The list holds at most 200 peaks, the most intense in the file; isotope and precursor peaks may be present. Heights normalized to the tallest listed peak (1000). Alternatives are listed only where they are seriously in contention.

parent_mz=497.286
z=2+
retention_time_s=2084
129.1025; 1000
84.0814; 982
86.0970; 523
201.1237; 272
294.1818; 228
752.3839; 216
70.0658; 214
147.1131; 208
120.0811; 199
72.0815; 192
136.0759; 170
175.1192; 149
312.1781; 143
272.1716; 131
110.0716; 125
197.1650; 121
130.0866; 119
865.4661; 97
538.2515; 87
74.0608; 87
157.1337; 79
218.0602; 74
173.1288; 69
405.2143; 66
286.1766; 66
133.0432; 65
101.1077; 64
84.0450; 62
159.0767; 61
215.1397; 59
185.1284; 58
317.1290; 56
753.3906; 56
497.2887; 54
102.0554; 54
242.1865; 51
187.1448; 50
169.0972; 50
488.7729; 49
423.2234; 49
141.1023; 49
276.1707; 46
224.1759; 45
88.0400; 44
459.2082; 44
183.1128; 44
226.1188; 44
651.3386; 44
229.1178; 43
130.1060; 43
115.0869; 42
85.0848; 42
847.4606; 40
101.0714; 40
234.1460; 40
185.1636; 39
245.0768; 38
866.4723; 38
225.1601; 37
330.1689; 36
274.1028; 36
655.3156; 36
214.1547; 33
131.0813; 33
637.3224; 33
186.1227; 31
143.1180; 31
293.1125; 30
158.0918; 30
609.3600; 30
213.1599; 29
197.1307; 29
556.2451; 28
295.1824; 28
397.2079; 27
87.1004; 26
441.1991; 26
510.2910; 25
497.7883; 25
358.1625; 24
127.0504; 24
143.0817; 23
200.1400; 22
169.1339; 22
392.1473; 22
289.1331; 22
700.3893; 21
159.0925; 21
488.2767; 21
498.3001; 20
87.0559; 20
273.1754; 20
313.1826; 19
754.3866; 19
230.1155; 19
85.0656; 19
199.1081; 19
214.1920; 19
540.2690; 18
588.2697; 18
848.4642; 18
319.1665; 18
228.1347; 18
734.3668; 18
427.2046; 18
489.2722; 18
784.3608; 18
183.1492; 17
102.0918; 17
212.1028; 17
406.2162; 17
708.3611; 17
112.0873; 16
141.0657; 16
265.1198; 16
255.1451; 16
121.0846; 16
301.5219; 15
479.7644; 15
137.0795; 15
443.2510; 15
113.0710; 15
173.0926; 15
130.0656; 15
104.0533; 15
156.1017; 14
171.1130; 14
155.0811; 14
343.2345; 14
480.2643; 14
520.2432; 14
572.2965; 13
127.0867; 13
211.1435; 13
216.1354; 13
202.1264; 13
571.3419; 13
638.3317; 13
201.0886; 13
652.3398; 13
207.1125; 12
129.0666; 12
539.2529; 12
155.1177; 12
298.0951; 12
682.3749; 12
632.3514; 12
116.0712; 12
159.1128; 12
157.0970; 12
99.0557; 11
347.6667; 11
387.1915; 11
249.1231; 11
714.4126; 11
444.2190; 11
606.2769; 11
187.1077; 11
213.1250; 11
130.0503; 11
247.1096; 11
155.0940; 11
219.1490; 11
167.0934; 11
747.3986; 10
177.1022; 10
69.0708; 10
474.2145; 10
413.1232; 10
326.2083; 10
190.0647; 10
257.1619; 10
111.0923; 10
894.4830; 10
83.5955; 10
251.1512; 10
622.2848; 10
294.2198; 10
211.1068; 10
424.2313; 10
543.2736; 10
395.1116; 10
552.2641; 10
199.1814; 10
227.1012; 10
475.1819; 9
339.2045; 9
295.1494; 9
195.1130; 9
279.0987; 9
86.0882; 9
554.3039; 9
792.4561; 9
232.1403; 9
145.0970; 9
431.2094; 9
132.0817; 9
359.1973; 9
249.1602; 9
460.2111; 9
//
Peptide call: KLTIDEFK (prob. 99%)
PTMs: none
Formula: C46H76N10O14
Theoretical neutral mass: 992.5542 Da
Matched intensity: 54%
Backbone bonds with an ion: 7 of 7
From protein: Pyruvate dehydrogenase E1 component (aceE, A0ABY6I4F2)
Residues: 421-428
Species: Streptomyces peucetius
Stretches of unproven order: none
Matched peaks:
y1 147.11
y2 294.18
y3 423.22
y4 538.25
y5 651.34
y6 752.38
y7 865.47
b2 242.19
b3 343.23
b5 571.34
b5²⁺ 286.18
b6 700.39
b7 847.46
y1-H2O 129.10
y1-NH3 130.09
y2-H2O 276.17
y3-H2O 405.21
y4-H2O 520.24
y6-H2O 734.37
b2-H2O 224.18
b2-NH3 225.16
b3-NH3 326.21
b6-H2O 682.37
a1 101.11
a2 214.19
precursor-H2O²⁺ 488.28
precursor-NH3²⁺ 488.77
precursor²⁺ 497.29
internal TID 330.17
internal IDE 358.16
internal DEF 392.15
internal LTID 443.25
internal TIDE 459.21
imm T 74.06
imm E-H2O 84.05
imm K-NH3 84.08
imm L/I 86.10
imm D 88.04
imm E 102.06
imm F 120.08
imm K-NH3+i 85.08
imm K-NH3+2i 86.09
imm L/I+i 87.10
imm F+i 121.08
y2+i 295.18
y3-H2O+i 406.22
internal TIDE+i 460.21
precursor-NH3²⁺+i 489.27
precursor²⁺+i 497.79
y4+i 539.25
y5+i 652.34
y6+i 753.39
b7+i 848.46
y7+i 866.47
Likely also present: DLC[+57.0215]GVYEVEDHR, charge 3, m/z 497.89; its peaks: y1 175.12, b2 229.12, y2 312.18, y3 427.20, y4 556.25, y5 655.32, y6 784.36

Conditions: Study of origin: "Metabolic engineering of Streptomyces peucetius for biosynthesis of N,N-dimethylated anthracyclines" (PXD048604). In terms of species, the sample is from Streptomyces peucetius subsp. caesius. Digestion enzyme: trypsin. Data were collected with HCD fragmentation on Q Exactive HF.